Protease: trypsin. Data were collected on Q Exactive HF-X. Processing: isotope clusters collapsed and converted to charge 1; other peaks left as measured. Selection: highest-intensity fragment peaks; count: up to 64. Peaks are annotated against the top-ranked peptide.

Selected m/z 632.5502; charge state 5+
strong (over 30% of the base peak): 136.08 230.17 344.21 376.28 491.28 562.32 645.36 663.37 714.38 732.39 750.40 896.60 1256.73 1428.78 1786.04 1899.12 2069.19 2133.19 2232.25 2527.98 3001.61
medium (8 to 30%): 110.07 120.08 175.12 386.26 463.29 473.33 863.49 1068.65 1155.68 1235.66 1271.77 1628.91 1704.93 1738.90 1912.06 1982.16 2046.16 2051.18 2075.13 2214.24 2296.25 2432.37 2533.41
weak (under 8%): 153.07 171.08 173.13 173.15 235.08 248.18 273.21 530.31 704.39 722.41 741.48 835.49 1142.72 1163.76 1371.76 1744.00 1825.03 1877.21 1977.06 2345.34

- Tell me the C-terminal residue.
  Lysine (K)

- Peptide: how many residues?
  Peptide length = 20 residues.

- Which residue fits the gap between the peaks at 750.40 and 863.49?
  A residue mass of 113.08, that of leucine or isoleucine (L/I), matches the observed gap of 113.09.

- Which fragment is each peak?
  376.28 = y1; 896.60 = y3; 1068.65 = y5; 1155.68 = y6; 1256.73 = y7; 1371.76 = y8; 1428.78 = y9; 1786.04 = y10; 1899.12 = y11; 2046.16 = y12; 2133.19 = y13; 2296.25 = y14; 344.21 = b1; 491.28 = b2; 562.32 = b3; 663.37 = b4; 750.40 = b5; 863.49 = b6; 1982.16 = y12-CH4SO; 2069.19 = y13-CH4SO; 2232.25 = y14-CH4SO; 2345.34 = y15-CH4SO; 2432.37 = y16-CH4SO; 2533.41 = y17-CH4SO; 645.36 = b4-H2O; 732.39 = b5-H2O; 463.29 = a2; 722.41 = a5; 835.49 = a6; 235.08 = int SM(+15.99); 530.31 = int K(+229.16)GD; 120.08 = Imm-F; 136.08 = Imm-Y; 230.17 = cleaved tag

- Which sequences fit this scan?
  {"(+229.16)-NFATSLYSM(+15.99)IK(+229.16)GDTSGDYK(+229.16)K(+229.16)": 0.99}

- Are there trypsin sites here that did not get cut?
  Uncut after K11 and K19; total 2.

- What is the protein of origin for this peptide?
  Annexin A5 (ANXA5, P08758), residues 291 to 310.